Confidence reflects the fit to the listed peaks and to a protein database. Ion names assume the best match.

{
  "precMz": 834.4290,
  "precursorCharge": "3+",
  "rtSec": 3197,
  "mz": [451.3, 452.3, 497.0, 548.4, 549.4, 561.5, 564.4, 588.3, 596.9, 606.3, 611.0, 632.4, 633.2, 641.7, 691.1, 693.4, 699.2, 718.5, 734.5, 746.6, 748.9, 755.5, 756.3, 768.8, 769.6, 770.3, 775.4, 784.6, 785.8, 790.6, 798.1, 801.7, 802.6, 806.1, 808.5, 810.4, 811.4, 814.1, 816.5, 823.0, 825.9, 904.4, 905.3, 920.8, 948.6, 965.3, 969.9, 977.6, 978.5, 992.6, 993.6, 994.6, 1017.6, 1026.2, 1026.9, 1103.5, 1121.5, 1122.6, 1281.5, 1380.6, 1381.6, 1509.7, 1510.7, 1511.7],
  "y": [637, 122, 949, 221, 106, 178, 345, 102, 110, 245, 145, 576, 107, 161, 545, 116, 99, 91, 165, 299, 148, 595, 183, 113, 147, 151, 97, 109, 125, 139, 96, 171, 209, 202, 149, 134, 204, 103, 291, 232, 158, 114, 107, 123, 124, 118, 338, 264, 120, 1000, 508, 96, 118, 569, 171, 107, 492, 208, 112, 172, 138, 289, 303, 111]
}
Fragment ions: {"y1": 451.3, "y2": 564.4, "y3": 693.4, "y4": 808.5, "y6": 992.6, "y6^2": 497.0, "y7": 1121.5, "y7^2": 561.5, "y8^2": 611.0, "y11^2": 718.5, "y12^2": 768.8, "y15^2": 948.6, "b5": 606.3, "b12": 1281.5, "b13": 1380.6, "b13^2": 691.1, "b14": 1509.7, "b14^2": 755.5, "b18^2": 969.9, "b19^2": 1026.2, "y7-H2O": 1103.5, "b5-H2O": 588.3, "b11-H2O^2": 596.9, "b12-H2O^2": 632.4, "y1 isotope": 452.3, "y6 isotope": 993.6, "y7 isotope": 1122.6, "b13 isotope": 1381.6, "b14 isotope": 1510.7}
Suggested sequence: HNQIITEETGSAVEPSDEIK(+304.21)
Chance of being right: 0.99
Chemical formula: C100[13C]7H174N26[15N]2O40
Calculated mass: 2500.2618 Da
Precursor mass error: +1.4 ppm
Intensity explained: 63%
Backbone bonds with an ion: 10 of 19
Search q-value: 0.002
Protein: DENN domain-containing protein 4C (DENND4C, Q5VZ89)
Position in protein: 1591-1610
Protein's organism: Homo sapiens
Neutral mass: 2500.265 Da
Stretches of unproven order: H1-I5, T6-E8, G10-A12, P15-S16

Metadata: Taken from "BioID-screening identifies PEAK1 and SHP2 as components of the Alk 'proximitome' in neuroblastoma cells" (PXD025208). Taxon: Homo sapiens. Sample conditions: strain: neuroblastoma cell line expressing inducible ALK-BirA*; material: cells; extract: streptavidin pull-down of biotinylated proteins. The digest was prepared with trypsin. Mass spectrometer: Orbitrap Fusion Lumos. Fragmentation method: CID. Fragment masses are of low resolution, good to about 0.5 m/z.